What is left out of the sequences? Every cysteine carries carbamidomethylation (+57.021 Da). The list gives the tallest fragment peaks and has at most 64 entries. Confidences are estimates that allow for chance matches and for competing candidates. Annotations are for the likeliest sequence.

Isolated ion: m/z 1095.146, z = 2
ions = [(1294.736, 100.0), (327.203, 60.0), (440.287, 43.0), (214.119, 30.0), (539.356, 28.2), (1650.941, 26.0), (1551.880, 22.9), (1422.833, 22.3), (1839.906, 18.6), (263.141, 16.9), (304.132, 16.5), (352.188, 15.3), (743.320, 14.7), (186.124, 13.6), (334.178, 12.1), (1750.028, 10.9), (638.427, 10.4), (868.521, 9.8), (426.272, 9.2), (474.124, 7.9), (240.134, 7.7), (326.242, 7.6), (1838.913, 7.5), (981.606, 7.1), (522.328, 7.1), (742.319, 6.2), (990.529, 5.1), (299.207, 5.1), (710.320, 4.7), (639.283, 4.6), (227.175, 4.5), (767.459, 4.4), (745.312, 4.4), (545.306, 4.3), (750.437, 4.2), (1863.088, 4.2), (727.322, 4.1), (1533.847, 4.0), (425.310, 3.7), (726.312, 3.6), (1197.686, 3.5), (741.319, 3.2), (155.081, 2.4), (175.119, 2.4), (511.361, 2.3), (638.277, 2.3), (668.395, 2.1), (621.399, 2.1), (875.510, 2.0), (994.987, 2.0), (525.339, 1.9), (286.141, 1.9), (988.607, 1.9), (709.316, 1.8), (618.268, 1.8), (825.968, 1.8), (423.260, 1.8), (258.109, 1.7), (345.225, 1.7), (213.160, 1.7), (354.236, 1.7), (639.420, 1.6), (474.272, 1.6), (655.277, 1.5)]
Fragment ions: 175.12 -> y1, 186.12 -> a2, 213.16 -> int. VI, 214.12 -> b2, 227.18 -> int. IL, 299.21 -> a3, 326.24 -> int. VIL, 327.20 -> b3, 345.23 -> y3, 423.26 -> b4-NH3, 425.31 -> int. VILV, 440.29 -> b4, 474.27 -> y4, 511.36 -> a5, 522.33 -> b5-NH3, 539.36 -> b5, 545.31 -> y5, 621.40 -> b6-NH3, 638.43 -> b6, 750.44 -> b7-NH3, 767.46 -> b7, 825.97 -> y15 2+, 868.52 -> y8, 875.51 -> y16 2+, 981.61 -> y9, 988.61 -> y18 2+, 1197.69 -> y11, 1294.74 -> y12, 1422.83 -> y13, 1533.85 -> y14-H2O, 1551.88 -> y14, 1650.94 -> y15, 1750.03 -> y16, 1863.09 -> y17
Likeliest peptide: NVILVVEKPSELPLIAEVAR - 99%
Mods: none
Chemical formula: C100H173N25O29
Monoisotopic mass: 2188.2831 Da
Intensity explained: 71%
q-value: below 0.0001
From protein: Biosynthetic arginine decarboxylase (speA, Q1D8R4)
Protein positions: 193-212
Species: Myxococcus xanthus

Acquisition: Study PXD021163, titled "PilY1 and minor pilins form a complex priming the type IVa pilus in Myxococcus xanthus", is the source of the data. The sample under study is from Myxococcus xanthus DK 1622. Digest: trypsin. Spectra were acquired on Q Exactive.